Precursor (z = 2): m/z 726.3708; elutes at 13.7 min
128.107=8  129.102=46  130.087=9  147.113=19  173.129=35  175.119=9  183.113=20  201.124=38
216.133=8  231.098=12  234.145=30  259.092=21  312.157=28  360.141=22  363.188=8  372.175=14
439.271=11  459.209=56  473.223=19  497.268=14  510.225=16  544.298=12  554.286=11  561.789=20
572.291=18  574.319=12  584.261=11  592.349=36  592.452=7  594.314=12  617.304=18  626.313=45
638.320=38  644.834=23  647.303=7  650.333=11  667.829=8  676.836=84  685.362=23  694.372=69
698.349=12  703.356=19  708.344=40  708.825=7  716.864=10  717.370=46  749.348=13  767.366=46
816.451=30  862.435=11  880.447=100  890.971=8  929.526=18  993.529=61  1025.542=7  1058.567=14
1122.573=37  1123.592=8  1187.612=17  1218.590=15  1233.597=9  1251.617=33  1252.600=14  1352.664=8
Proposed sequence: VTEEILEKM(+15.99)ESK
Probability: 0.99
Modifications: oxidation on M9
Calculated monoisotopic mass: 1450.7225 Da
Share of listed intensity explained: 82%
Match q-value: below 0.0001
Species: Methanococcus maripaludis
Order not shown by the fragments: none
Identified fragments: 129.102: y1-H2O | 130.087: y1-NH3 | 147.113: y1 | 173.129: a2 | 183.113: b2-H2O | 201.124: b2 | 216.133: y2-H2O | 231.098: int(TE) | 234.145: y2 | 259.092: int(EE) | 312.157: b3-H2O | 360.141: int(TEE) | 363.188: y3 | 372.175: int(EEI) | 459.209: b4 | 473.223: int(TEEI) | 497.268: y8++ | 510.225: y4 | 544.298: a5 | 554.286: b5-H2O | 561.789: y9++ | 572.291: b5 | 574.319: y5-CH4SO | 594.314: y10-CH4SO++ | 617.304: y10-H2O++ | 626.313: y10++ | 638.320: y5 | 644.834: y11-CH4SO++ | 667.829: y11-H2O++ | 676.836: y11++ | 694.372: prec-CH4SO++ | 717.370: prec-H2O++ | 749.348: y6-H2O | 767.366: y6 | 816.451: y7-CH4SO | 862.435: y7-H2O | 880.447: y7 | 929.526: y8-CH4SO | 993.529: y8 | 1122.573: y9 | 1187.612: y10-CH4SO | 1218.590: b10 | 1233.597: y10-H2O | 1251.617: y10 | 1352.664: y11

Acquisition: Species in the dataset: Nitratidesulfovibrio vulgaris str. Hildenborough and Methanococcus maripaludis S2. Conditions of this sample: treatment: monoculture; material: whole cells; medium: CCMA medium, anaerobic, 37 °C; time: stationary phase. Digestion: trypsin. Measured on Orbitrap Exploris 480 (HCD).